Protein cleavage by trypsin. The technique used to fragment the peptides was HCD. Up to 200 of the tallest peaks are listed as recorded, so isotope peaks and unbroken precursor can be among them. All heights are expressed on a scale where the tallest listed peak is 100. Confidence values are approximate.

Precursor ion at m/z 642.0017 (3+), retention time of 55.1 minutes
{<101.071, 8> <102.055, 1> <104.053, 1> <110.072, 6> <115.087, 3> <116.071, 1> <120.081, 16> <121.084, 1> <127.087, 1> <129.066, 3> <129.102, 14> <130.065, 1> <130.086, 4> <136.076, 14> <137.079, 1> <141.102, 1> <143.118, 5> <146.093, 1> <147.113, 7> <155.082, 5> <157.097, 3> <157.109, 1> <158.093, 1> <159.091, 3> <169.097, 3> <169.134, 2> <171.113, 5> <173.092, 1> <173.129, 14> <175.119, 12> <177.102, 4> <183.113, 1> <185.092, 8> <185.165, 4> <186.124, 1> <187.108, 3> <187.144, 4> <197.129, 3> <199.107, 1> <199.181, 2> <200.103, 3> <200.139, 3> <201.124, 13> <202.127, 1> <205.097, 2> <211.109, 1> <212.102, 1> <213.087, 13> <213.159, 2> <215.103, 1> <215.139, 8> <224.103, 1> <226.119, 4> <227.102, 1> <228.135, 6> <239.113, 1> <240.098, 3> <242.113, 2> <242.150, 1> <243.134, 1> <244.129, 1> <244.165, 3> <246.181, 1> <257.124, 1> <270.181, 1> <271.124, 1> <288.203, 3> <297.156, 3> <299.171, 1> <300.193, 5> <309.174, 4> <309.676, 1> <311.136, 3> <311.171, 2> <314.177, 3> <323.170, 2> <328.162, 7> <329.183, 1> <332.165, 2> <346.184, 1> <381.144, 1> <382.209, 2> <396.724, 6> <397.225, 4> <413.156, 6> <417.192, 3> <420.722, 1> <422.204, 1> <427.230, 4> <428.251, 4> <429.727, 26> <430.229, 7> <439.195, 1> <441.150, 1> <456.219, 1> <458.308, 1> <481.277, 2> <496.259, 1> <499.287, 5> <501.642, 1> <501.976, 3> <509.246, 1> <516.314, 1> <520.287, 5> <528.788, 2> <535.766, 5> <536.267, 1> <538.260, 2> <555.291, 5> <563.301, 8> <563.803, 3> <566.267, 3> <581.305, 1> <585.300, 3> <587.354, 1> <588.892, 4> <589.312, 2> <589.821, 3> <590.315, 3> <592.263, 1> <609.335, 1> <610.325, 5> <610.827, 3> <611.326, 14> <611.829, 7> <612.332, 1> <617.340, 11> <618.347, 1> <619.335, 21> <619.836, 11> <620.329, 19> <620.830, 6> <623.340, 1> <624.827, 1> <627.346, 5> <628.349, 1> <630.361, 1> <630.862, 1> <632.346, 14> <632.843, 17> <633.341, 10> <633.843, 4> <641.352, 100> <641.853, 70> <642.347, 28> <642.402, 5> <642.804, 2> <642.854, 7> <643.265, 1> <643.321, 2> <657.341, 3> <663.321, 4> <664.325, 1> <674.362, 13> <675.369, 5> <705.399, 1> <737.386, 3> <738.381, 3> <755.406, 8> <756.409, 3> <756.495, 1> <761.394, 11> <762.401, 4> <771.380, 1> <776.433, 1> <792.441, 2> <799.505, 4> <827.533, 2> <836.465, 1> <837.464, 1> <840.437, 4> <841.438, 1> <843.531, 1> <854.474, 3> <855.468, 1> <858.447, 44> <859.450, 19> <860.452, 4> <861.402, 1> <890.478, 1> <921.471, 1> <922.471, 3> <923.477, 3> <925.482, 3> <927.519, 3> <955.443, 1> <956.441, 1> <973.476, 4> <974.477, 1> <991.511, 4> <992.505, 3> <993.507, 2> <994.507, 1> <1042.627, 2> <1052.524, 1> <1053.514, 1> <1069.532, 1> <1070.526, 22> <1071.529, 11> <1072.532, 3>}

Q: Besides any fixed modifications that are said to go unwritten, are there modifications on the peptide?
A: Modifications to report: none.

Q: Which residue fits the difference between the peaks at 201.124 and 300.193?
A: The difference is 99.069, which corresponds to valine (V), residue mass 99.068.

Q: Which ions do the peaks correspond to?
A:
175.119 → y1
520.287 → y4
617.340 → y5
309.174 → y5 2+
674.362 → y6
761.394 → y7
858.447 → y8
429.727 → y8 2+
973.476 → y9
1070.526 → y10
535.766 → y10 2+
585.300 → y11 2+
201.124 → b2
300.193 → b3
428.251 → b4
499.287 → b5
627.346 → b6
755.406 → b7
854.474 → b8
157.109 → y1-H2O
158.093 → y1-NH3
657.341 → y6-NH3
840.437 → y8-H2O
420.722 → y8-H2O 2+
956.441 → y9-NH3
1052.524 → y10-H2O
183.113 → b2-H2O
481.277 → b5-H2O
609.335 → b6-H2O
610.325 → b6-NH3
738.381 → b7-NH3
836.465 → b8-H2O
173.129 → a2
127.087 → GP-CO internal
155.082 → GP internal
157.097 → PS-CO internal
169.134 → VP-CO internal
171.113 → PT-CO internal
185.092 → PS internal
185.165 → LV-CO internal
197.129 → VP internal
199.107 → PT internal
200.103 → QA internal
200.139 → VQ-CO internal
213.087 → PD internal
213.159 → LV internal
224.103 → PSG-H2O internal
228.135 → VQ internal
242.113 → PSG internal
257.124 → QQ internal
299.171 → VQA internal
328.162 → QAQ internal
427.230 → VQAQ internal
456.219 → QAQQ internal
101.071 → imm. Q
120.081 → imm. F
121.084 → imm. F iso1
202.127 → b2 iso1
309.676 → y5 2+ iso1
430.229 → y8 2+ iso1
536.267 → y10 2+ iso1
618.347 → y5 iso1
628.349 → b6 iso1
675.369 → y6 iso1
756.409 → b7 iso1
762.401 → y7 iso1
837.464 → b8-H2O iso1
841.438 → y8-H2O iso1
859.450 → y8 iso1
860.452 → y8 iso2
974.477 → y9 iso1
1071.529 → y10 iso1
1072.532 → y10 iso2

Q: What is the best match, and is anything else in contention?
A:
  SLVQAQQVPDPSGPPTFR [99%]